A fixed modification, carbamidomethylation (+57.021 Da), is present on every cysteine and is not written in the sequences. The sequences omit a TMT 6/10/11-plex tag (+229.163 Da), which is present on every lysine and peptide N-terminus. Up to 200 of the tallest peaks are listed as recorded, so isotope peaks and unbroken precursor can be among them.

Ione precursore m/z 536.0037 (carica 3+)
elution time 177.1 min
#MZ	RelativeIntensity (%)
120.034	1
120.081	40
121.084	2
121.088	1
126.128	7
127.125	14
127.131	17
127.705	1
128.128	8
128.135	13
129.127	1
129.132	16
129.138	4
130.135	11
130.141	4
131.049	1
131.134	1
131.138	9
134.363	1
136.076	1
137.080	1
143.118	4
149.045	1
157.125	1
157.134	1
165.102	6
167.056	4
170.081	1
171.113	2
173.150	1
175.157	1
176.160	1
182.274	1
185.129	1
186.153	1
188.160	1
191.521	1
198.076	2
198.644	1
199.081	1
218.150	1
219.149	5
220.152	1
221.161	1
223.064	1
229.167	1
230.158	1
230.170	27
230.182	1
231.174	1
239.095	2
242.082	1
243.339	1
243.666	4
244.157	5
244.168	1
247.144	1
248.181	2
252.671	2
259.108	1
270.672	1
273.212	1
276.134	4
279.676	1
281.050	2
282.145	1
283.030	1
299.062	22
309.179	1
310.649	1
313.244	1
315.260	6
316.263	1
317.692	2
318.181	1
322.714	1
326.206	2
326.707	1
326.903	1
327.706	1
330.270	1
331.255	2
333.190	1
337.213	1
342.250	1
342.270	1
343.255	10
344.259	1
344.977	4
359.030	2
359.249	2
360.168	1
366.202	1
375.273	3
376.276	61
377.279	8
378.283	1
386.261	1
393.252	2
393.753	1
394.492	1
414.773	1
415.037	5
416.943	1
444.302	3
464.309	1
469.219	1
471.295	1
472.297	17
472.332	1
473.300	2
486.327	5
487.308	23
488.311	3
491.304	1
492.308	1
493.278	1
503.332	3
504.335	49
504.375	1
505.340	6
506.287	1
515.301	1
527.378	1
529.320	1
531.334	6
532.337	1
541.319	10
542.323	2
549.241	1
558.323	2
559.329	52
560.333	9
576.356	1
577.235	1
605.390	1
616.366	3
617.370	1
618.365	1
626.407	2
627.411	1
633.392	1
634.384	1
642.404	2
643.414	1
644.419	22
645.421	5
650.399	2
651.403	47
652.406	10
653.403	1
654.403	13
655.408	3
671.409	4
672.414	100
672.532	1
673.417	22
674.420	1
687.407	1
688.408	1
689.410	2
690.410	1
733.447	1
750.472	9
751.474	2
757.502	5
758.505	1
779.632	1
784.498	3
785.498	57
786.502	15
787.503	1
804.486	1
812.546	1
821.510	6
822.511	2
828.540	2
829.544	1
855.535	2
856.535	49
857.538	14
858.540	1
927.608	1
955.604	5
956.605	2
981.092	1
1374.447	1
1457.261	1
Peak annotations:
- y1 +K, 376.276
- y2 +Q, 504.335
- y2^2+, 252.671
- y3 +F, 651.403
- y3^2+, 326.206
- y4 +V, 750.472
- y5 +A, 821.510
- b1 +I, 343.255
- b2 +E, 472.297
- b3 +S, 559.329
- b4 +L, 672.414
- b5 +I, 785.498
- b6 +A, 856.535
- b7 +V, 955.604
- y1-17, 359.249
- y2-18, 486.327
- y2-17, 487.308
- y2-17^2+, 244.157
- y3-18, 633.392
- y3-17^2+, 317.692
- y4-17, 733.447
- y5-17, 804.486
- b3-18, 541.319
- b4-18, 654.403
- a1, 315.260
- a2, 444.302
- a3, 531.334
- a4, 644.419
- a5, 757.502
- a6, 828.540
- a7, 927.608
- int. AV-28, 143.118
- int. IA-28, 157.134
- int. AV, 171.113
- int. IA, 185.129
- int. VF-28, 219.149
- int. VF, 247.144
- int. FQ, 276.134
- int. AVF, 318.181
- immonium F, 120.081
- cleaved tag, 230.170
- reporter ion, 126.128
- reporter ion, 127.125
- reporter ion, 127.131
- reporter ion, 128.128
- reporter ion, 128.135
- reporter ion, 129.127
- reporter ion, 129.132
- reporter ion, 129.138
- reporter ion, 130.135
- reporter ion, 130.141
- reporter ion, 131.134
- reporter ion, 131.138
- immonium F 13C, 121.084
- int. VF-28 13C, 220.152
- cleaved tag 13C, 231.174
- a1 13C, 316.263
- y3^2+ 13C, 326.707
- b1 13C, 344.259
- y1 13C, 377.279
- y1 13C2, 378.283
- b2 13C, 473.300
- y2-17 13C, 488.311
- y2 13C, 505.340
- a3 13C, 532.337
- b3-18 13C, 542.323
- b3 13C, 560.333
- a4 13C, 645.421
- y3 13C, 652.406
- b4-18 13C, 655.408
- b4 13C, 673.417
- b4 13C2, 674.420
- y4 13C, 751.474
- a5 13C, 758.505
- b5 13C, 786.502
- b5 13C2, 787.503
- y5 13C, 822.511
- a6 13C, 829.544
- b6 13C, 857.538
- b6 13C2, 858.540
- b7 13C, 956.605
Candidate: IESLIAVFQK (secure, 99%)
Mods: only the fixed ones
Monoisotopic mass: 1604.9907 Da
Cleavages seen: 9 of 9
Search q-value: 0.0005
From protein: Protein S100-A11 (S100A11, P31949)
Species: Homo sapiens
Peptide ends: one end was not made by the enzyme
Order taken from the database: none

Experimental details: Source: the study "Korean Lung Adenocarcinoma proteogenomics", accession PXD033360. Biological source: Homo sapiens. Experimental condition: material: lung tissue; clinical group: never-smoker lung adenocarcinoma without EGFR or ALK alteration; extract: tryptic peptides, high-pH reversed-phase fraction, global proteome; fraction: 9. Peptides were produced with trypsin as the protease. Run on Q Exactive, fragmented with HCD.